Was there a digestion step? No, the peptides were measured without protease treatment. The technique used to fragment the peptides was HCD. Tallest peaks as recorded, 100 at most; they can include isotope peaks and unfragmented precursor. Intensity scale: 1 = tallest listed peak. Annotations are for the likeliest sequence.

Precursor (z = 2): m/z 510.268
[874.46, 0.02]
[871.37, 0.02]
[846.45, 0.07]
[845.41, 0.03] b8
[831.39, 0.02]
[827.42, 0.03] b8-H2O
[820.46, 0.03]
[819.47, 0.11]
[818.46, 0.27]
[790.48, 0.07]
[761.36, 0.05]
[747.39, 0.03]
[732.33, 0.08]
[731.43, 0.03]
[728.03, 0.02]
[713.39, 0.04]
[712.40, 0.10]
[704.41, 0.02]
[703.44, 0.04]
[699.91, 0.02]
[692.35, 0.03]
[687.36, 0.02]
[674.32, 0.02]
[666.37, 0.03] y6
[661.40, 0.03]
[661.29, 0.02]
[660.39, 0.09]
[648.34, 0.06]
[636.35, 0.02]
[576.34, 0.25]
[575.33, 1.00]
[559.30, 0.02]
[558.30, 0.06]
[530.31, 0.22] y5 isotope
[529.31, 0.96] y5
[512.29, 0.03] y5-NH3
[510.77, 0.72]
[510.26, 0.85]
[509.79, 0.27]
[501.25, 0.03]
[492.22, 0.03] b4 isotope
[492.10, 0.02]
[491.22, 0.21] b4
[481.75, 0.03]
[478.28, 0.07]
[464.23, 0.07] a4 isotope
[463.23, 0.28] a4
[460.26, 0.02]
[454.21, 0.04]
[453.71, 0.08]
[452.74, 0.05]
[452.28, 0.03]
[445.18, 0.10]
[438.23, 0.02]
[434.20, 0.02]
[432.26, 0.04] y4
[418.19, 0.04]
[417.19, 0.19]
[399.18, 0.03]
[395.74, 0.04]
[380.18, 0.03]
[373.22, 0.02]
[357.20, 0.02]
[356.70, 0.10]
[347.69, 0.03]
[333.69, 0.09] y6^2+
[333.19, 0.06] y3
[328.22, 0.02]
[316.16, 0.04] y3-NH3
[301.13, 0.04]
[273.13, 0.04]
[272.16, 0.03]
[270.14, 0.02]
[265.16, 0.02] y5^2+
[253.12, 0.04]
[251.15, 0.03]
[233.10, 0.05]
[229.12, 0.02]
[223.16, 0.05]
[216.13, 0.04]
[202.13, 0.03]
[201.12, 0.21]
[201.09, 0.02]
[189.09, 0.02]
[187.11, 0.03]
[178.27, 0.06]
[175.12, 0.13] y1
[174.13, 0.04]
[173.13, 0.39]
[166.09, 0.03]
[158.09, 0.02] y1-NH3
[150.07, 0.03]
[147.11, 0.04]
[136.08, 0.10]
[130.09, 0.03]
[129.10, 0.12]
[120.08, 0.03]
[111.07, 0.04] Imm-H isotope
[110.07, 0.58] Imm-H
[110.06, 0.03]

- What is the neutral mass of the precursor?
  Taking the proton mass 1.00728 off the m/z and then multiplying by 2 gives 1018.521 Da.

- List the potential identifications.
  [Gln->pyro-Glu]-QELHPVSAR
Confidence in the match: 99%
Alternatives: -